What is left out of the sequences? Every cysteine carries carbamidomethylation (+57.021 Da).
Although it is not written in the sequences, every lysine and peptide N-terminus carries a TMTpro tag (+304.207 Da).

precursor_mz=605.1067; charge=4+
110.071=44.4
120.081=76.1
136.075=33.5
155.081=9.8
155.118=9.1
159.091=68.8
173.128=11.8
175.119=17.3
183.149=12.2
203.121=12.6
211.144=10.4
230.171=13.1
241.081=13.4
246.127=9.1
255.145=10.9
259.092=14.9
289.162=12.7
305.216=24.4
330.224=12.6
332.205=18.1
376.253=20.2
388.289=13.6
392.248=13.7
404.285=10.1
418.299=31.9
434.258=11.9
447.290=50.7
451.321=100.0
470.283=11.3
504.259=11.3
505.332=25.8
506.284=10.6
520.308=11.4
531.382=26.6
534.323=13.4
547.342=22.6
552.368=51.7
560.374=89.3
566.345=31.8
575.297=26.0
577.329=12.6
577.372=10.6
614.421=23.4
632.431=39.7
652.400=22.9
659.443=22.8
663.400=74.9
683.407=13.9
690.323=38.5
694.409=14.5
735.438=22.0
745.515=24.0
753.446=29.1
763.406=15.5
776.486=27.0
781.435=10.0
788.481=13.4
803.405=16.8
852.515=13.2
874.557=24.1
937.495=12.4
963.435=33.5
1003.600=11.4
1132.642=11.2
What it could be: {"AALVGGTTM[Oxidation]IIGHVLPDK": 0.90}
Modified residues: oxidation on M9
Molecular formula: C96[13C]14H187N23[15N]4O30S
Precursor error: -1.3 ppm
Intensity explained: 32%
Bonds covered: 8 of 17
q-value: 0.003
From protein: Dihydropyrimidinase-related protein 5 (DPYSL5, Q9BPU6)
Location: 88-105
Species: Homo sapiens
Stretches of unproven order: G5-V14
Fragment ions: imm(H) = 110.071 | cleaved tag = 305.216 | y3++ = 332.205 | b1 = 376.253 | b2 = 447.290 | y1 = 451.321 | b3 = 560.374 | y2 = 566.345 | b4 = 659.443 | y3 = 663.400 | y4 = 776.486

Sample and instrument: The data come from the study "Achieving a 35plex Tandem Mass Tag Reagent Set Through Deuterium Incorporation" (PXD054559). The sample under study is from Homo sapiens. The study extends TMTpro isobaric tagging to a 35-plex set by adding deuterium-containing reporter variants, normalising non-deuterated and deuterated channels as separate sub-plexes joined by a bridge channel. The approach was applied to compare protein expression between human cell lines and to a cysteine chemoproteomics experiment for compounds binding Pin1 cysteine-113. Sample conditions: material: cells. Enzymatic digestion was performed using trypsin. The spectra were recorded with HCD fragmentation.